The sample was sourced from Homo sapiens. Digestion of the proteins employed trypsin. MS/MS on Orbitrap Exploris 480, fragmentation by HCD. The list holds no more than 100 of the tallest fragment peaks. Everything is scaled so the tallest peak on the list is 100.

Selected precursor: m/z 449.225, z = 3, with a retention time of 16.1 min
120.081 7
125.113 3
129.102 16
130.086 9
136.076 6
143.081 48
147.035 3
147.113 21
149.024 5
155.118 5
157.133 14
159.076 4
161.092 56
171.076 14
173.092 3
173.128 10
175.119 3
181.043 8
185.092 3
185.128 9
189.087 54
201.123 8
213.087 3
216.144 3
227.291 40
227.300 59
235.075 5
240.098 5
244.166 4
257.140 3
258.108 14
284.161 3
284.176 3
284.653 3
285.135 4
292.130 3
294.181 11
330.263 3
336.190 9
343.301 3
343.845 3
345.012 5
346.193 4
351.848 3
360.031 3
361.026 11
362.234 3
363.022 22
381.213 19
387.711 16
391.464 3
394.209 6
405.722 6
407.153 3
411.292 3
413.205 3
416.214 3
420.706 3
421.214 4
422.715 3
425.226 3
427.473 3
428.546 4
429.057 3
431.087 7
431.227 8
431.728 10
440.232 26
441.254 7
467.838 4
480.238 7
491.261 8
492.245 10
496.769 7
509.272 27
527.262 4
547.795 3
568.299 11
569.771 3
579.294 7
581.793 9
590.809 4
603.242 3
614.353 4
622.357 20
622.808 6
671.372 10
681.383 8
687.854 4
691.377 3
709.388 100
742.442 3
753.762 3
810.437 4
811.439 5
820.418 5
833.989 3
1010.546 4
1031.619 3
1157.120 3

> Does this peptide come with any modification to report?
Yes, as follows: oxidation on M3.

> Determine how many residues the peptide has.
Peptide length = 11 residues.

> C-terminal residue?
That is lysine (K).

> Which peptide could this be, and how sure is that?
TSM[Oxidation]ESLIHHFK 99%

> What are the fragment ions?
{"147.11": "y1 +K", "294.18": "y2 +F", "568.30": "y4 +HH", "284.65": "y4^2", "681.38": "y5 +I", "441.25": "y7^2 +SL", "1010.55": "y8 +E", "579.29": "y9^2 +M[Oxidation]", "622.81": "y10^2 +S", "189.09": "b2 +TS", "129.10": "y1-H2O", "130.09": "y1-NH3", "496.77": "y8-H2O^2", "590.81": "y10-CH4SO^2", "171.08": "b2-H2O", "161.09": "a2", "120.08": "imm. F"}

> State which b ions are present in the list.
b2.

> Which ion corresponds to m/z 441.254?
At m/z 441.254: y7^2, corresponding to the last 7 residues (SLIHHFK), charge 2+.